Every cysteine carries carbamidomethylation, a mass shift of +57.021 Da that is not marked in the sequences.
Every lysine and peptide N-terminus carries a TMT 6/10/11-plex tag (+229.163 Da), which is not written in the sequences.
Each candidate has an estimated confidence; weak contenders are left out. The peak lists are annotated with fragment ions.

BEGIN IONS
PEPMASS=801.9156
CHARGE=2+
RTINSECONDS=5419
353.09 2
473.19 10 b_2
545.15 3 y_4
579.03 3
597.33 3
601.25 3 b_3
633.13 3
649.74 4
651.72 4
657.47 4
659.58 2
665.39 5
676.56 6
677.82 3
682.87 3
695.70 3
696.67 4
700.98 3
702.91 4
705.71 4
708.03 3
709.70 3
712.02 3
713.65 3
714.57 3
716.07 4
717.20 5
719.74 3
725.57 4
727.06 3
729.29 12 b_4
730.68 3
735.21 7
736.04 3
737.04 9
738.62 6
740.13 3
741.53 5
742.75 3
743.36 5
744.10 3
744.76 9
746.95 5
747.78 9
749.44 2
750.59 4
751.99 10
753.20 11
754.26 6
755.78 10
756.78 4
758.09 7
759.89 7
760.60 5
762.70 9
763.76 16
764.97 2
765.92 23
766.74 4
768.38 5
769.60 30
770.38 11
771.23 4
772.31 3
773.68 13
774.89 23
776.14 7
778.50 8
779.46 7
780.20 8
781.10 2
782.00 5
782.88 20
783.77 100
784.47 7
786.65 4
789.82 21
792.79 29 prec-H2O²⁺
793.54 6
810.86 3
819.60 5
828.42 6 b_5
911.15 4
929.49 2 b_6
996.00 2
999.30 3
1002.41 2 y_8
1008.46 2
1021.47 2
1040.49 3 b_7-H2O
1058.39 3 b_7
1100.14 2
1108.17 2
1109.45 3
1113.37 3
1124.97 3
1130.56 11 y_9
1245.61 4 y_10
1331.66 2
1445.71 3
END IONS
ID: QDQQVTEEQLR
Chance of being right: 0.90
Also possible: none
Elemental formula: C63[13C]4H112N19[15N]O25
Mass error: -2.8 ppm
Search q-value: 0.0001
Protein match: Plasmalemma vesicle-associated protein (Plvap, Q9WV78)
Species: Rattus norvegicus
Residues the ladder does not order: E8-R11

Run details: The sample originates from Rattus norvegicus. The sample: strain: Han Wistar (RjHan:WI); time: 12 weeks on diet; diet: CDAA and CSAA animals mixed in one TMT plex. The digest was prepared with trypsin. The peptide ions were fragmented by CID; the mass spectrometer was Orbitrap Fusion Lumos. The fragment scans are low resolution (about ±0.5 m/z).